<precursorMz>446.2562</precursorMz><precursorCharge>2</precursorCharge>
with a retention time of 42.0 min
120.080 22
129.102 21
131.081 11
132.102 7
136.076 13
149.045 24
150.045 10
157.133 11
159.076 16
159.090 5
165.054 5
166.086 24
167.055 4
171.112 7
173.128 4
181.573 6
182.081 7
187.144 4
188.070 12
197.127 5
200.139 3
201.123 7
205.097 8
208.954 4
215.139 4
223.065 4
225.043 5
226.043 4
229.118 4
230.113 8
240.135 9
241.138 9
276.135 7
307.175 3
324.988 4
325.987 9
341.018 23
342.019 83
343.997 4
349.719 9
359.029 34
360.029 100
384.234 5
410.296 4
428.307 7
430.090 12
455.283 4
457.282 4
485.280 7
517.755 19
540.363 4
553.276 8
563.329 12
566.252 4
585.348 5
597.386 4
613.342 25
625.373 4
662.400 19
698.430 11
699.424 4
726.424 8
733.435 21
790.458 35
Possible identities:
  TGAVRQIF (prob. 99%)
Chemical formula: C40H66N12O11
Error: +0.5 ppm
Cleavages seen: 7 of 7
Protein match: Myelin proteolipid protein (PLP1, P60201)
Protein's organism: Homo sapiens
Neutral mass: 890.498 Da
Termini: one end was not made by the enzyme
Order not shown by the fragments: none
Peak assignments:
120.080 22 [imm F]
129.102 21 [?]
131.081 11 [a2]
132.102 7 [?]
136.076 13 [?]
149.045 24 [?]
150.045 10 [?]
157.133 11 [?]
159.076 16 [b2]
159.090 5 [?]
165.054 5 [?]
166.086 24 [y1]
167.055 4 [?]
171.112 7 [?]
173.128 4 [?]
181.573 6 [?]
182.081 7 [?]
187.144 4 [?]
188.070 12 [?]
197.127 5 [?]
200.139 3 [?]
201.123 7 [?]
205.097 8 [?]
208.954 4 [?]
215.139 4 [?]
223.065 4 [?]
225.043 5 [?]
226.043 4 [?]
229.118 4 [?]
230.113 8 [b3]
240.135 9 [?]
241.138 9 [?]
276.135 7 [?]
307.175 3 [b6++]
324.988 4 [?]
325.987 9 [?]
341.018 23 [?]
342.019 83 [?]
343.997 4 [?]
349.719 9 [?]
359.029 34 [?]
360.029 100 [?]
384.234 5 [internal-VRQ]
410.296 4 [?]
428.307 7 [?]
430.090 12 [?]
455.283 4 [?]
457.282 4 [?]
485.280 7 [b5]
517.755 19 [?]
540.363 4 [?]
553.276 8 [?]
563.329 12 [y4]
566.252 4 [?]
585.348 5 [a6]
597.386 4 [?]
613.342 25 [b6]
625.373 4 [?]
662.400 19 [y5]
698.430 11 [a7]
699.424 4 [?]
726.424 8 [b7]
733.435 21 [y6]
790.458 35 [y7]

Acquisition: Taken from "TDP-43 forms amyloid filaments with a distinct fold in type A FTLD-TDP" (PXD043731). Taxon: Homo sapiens. The digest was prepared with chymotrypsin. How were the spectra acquired? On Orbitrap Eclipse, using HCD.